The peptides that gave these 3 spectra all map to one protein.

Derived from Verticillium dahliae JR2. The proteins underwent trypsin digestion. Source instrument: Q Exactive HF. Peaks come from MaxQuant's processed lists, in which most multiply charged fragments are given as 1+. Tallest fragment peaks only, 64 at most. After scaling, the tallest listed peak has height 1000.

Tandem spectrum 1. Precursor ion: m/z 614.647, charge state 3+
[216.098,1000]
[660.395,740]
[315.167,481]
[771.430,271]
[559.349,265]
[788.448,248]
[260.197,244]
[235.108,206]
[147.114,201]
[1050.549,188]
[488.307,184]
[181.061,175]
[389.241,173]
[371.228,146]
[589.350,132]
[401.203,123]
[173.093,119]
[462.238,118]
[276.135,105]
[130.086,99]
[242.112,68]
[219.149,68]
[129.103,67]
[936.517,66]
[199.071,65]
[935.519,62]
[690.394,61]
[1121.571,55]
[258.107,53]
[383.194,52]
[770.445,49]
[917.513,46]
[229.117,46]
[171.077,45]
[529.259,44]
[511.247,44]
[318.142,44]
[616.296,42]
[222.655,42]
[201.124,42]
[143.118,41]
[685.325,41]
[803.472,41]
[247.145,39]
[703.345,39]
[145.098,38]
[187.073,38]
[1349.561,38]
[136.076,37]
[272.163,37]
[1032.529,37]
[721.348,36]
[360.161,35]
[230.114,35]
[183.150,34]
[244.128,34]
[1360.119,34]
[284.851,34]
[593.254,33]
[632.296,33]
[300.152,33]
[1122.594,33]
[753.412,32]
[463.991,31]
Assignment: SQVFSTAADFQTAVEIK - 99%
Interpreted peaks: 216.098 b2, 660.395 y6, 315.167 b3, 771.430 y7-NH3, 559.349 y5, 788.448 y7, 260.197 y2, 235.108 internal FS, 147.114 y1, 1050.549 y9, 488.307 y4, 389.241 y3, 371.228 y3-H2O, 401.203 internal TAVE, 173.093 internal TA, 462.238 b4, 276.135 internal FQ, 130.086 y1-NH3, 219.149 internal VF-CO, 129.103 y1-H2O, 936.517 y8 M+1, 199.071 b2-NH3, 935.519 y8, 1121.571 y10, 258.107 internal AAD, 770.445 y7-H2O, 917.513 y8-H2O, 229.117 internal VE, 201.124 internal VE-CO, 247.145 internal VF, 703.345 b7-H2O, 145.098 internal TA-CO, 187.073 internal AD, 272.163 internal TAV, 1032.529 y9-H2O, 721.348 b7, 230.114 internal QT, 244.128 internal TAA, 632.296 b6-H2O

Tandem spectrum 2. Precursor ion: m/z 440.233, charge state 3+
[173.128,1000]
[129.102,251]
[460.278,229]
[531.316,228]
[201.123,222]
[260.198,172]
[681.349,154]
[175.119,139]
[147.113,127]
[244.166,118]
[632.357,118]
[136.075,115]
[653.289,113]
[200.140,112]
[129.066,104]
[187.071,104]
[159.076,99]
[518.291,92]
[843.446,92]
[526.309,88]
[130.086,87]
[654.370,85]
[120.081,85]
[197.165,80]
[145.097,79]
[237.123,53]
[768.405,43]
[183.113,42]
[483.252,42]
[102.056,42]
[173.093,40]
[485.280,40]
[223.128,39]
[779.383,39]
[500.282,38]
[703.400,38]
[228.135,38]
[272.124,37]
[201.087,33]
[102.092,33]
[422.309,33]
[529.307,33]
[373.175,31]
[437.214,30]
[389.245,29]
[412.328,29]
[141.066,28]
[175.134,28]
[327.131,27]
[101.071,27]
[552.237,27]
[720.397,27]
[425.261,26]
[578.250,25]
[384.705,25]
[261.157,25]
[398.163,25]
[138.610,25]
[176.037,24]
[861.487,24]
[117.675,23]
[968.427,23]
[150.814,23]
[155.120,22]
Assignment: SLAGEGTATAAEIK - 99%
Interpreted peaks: 173.128 a2, 129.102 y1-H2O, 460.278 y4, 531.316 y5, 201.123 b2, 260.198 y2, 147.113 y1, 244.166 a3, 632.357 y6, 129.066 internal AG, 187.071 internal GE, 159.076 internal GT, 843.446 y9-H2O, 130.086 y1-NH3, 145.097 internal TA-CO, 183.113 b2-H2O, 102.056 imm E, 173.093 internal TA, 703.400 y7, 272.124 internal AAE, 201.087 internal AE, 373.175 internal TAAE, 389.245 y3, 141.066 internal GT-H2O, 101.071 internal AG-CO

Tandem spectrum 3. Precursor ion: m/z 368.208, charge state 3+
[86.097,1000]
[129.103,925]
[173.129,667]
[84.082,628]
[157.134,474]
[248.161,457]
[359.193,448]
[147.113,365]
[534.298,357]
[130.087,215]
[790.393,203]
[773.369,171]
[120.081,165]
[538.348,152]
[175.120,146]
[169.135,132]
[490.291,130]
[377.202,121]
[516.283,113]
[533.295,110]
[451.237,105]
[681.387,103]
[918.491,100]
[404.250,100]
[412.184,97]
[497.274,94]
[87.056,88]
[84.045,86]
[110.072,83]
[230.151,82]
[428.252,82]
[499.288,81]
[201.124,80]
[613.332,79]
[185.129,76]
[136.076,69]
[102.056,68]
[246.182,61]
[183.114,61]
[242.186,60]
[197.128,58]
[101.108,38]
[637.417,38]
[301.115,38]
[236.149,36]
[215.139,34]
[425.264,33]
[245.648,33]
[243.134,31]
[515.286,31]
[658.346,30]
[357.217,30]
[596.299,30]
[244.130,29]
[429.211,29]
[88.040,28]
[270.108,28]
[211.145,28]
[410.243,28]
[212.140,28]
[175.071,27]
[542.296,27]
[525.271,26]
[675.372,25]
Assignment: ALKDANLETK - 99%
Interpreted peaks: 86.097 imm L/I, 129.103 y1-H2O, 84.082 imm K-NH3, 157.134 a2, 248.161 y2, 359.193 y3-H2O, 147.113 y1, 130.087 y1-NH3, 790.393 y7, 773.369 y7-NH3, 490.291 y4, 377.202 y3, 451.237 y8-NH3^2+, 918.491 y8, 87.056 imm N, 84.045 imm E-H2O, 230.151 y2-H2O, 428.252 b4, 499.288 b5, 613.332 b6, 185.129 b2, 102.056 imm E, 242.186 internal LK, 101.108 imm K, 301.115 internal DAN, 215.139 internal LE-CO, 245.648 y4^2+, 243.134 internal LE, 658.346 y6-NH3, 596.299 b6-NH3, 244.130 internal KD, 429.211 internal KDAN, 88.040 imm D, 410.243 b4-H2O, 675.372 y6

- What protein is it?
  Iron-sulfur cluster biogenesis chaperone, mitochondrial (BJF96_g2420, A0A2J8CSB9).

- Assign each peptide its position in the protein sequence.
  ALKDANLETK (360-369), SQVFSTAADFQTAVEIK (460-476), SLAGEGTATAAEIK (616-629).

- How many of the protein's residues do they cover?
  Covered: 41 of 672 residues = 6%.